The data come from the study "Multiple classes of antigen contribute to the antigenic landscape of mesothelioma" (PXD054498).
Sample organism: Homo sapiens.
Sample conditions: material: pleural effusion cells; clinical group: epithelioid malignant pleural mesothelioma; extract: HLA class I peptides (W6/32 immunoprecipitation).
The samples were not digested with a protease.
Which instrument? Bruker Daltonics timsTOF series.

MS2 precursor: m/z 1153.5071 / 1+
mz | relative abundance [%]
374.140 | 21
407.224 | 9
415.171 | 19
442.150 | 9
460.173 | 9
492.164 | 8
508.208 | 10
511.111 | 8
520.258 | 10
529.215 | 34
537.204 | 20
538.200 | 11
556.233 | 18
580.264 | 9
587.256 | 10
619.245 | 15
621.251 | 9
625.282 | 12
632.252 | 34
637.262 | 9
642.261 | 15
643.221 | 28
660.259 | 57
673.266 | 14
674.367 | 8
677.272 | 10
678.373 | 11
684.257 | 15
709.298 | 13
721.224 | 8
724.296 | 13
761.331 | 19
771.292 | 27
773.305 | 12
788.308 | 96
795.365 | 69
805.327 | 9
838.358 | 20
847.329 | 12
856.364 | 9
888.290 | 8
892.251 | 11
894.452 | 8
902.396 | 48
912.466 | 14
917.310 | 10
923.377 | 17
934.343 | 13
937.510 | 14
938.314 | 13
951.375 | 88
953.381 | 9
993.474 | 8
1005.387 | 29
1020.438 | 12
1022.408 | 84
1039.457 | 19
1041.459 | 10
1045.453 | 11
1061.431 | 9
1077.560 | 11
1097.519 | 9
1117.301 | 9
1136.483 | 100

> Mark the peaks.
625.282 (y5) | 902.396 (y7) | 1039.457 (y8) | 415.171 (b3) | 529.215 (b4) | 660.259 (b5) | 788.308 (b6) | 951.375 (b7) | 1022.408 (b8) | 643.221 (b5-NH3) | 771.292 (b6-NH3) | 934.343 (b7-NH3) | 1005.387 (b8-NH3) | 632.252 (a5) | 923.377 (a7) | 1136.483 (prec-NH3) | 537.204 (internal-YNMQ) | 538.200 (internal-YNMQ M+1)

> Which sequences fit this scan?
NHYNMQYAL
Conf.: 99%
Other candidates: none